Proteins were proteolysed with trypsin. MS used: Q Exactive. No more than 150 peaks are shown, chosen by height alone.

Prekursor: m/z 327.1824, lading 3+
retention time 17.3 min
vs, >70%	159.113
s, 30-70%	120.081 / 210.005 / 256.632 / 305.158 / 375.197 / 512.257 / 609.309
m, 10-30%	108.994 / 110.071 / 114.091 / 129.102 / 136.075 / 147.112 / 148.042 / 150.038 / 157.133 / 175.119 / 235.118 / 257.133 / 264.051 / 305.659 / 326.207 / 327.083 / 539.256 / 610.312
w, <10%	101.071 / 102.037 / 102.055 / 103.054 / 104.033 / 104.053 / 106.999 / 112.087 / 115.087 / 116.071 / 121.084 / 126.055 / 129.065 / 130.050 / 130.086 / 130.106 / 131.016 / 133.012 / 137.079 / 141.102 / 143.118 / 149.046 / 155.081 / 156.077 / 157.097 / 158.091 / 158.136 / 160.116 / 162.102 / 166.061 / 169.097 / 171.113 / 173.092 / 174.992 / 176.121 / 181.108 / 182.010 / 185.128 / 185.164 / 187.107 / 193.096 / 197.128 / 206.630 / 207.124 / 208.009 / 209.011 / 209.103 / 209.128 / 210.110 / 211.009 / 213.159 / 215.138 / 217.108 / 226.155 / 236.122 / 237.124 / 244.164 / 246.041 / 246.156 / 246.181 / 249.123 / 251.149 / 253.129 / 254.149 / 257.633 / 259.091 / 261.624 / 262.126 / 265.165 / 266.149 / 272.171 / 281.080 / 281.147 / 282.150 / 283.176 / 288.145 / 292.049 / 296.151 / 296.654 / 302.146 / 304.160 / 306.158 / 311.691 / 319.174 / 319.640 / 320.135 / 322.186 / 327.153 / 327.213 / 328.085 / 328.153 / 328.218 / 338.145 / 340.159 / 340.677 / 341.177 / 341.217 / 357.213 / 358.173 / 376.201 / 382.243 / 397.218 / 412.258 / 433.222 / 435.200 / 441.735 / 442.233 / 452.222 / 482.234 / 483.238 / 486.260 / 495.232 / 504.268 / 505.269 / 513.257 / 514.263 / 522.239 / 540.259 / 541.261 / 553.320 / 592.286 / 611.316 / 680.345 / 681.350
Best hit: SVLAPHAER (prob. 99%)
Mods: none
Error: +0.7 ppm
Explained intensity: 53%
Peak labels: 102.055 [immonium E]; 110.071 [immonium H]; 112.087 [immonium R-NH3]; 157.133 [internal LA-CO]; 158.091 [y_1-NH3]; 158.136 [internal LA-CO isotope]; 159.113 [a_2]; 160.116 [a_2 isotope]; 169.097 [b_2-H2O]; 175.119 [y_1]; 176.121 [y_1 isotope]; 181.108 [internal HA-CO]; 185.128 [internal LA]; 185.164 [internal VL-CO]; 187.107 [b_2]; 207.124 [internal PH-CO]; 209.103 [internal HA]; 213.159 [internal VL]; 235.118 [internal PH]; 236.122 [internal PH isotope]; 256.632 [y_4^2]; 257.133 [y_4^2 isotope]; 257.633 [y_4^2 2nd isotope]; 296.151 [y_5-H2O^2]; 296.654 [y_5-H2O^2 isotope]; 304.160 [y_2]; 305.158 [y_5^2]; 305.659 [y_5^2 isotope]; 306.158 [internal APH]; 320.135 [internal HAE-H2O]; 338.145 [internal HAE]; 340.677 [y_6^2]; 341.177 [y_6^2 isotope]; 358.173 [y_3-NH3]; 375.197 [y_3]; 376.201 [y_3 isotope]; 397.218 [y_7^2]; 435.200 [internal PHAE]; 495.232 [y_4-NH3]; 512.257 [y_4]; 513.257 [y_4 isotope]; 514.263 [y_4 2nd isotope]; 592.286 [y_5-NH3]; 609.309 [y_5]; 610.312 [y_5 isotope]; 611.316 [y_5 2nd isotope]; 680.345 [y_6]; 681.350 [y_6 isotope]